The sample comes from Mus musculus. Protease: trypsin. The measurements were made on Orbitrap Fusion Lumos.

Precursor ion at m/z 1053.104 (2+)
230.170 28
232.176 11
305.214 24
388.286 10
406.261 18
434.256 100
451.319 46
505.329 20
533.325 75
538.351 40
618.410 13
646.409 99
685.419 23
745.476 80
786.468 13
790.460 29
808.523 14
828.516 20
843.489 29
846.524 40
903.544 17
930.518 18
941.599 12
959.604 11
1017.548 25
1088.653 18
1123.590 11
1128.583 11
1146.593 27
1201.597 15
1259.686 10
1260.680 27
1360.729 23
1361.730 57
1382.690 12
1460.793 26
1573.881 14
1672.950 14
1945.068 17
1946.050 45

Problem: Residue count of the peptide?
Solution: Residue count: 14.

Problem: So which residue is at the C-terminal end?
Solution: Lysine (K).

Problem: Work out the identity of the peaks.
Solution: b1 at 434.256, b3 at 646.409, b4 at 745.476, b2 at 533.325, y1 at 451.319, b5 at 846.524, y2 at 538.351, y5 at 843.489, y8 at 1146.593, y7 at 1017.548, whole tag at 305.214, y3 at 685.419, y10 at 1360.729, b5-H2O at 828.516, a2 at 505.329, b7 at 1088.653, a1 at 406.261, y6 at 930.518, y4 at 786.468, a3 at 618.410, b6-H2O at 941.599, b6 at 959.604, y8-H2O at 1128.583, y9 at 1259.686

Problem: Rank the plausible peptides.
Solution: (+304.21)-EVLVTIESSGTFSK(+304.21) (prob. 0.99)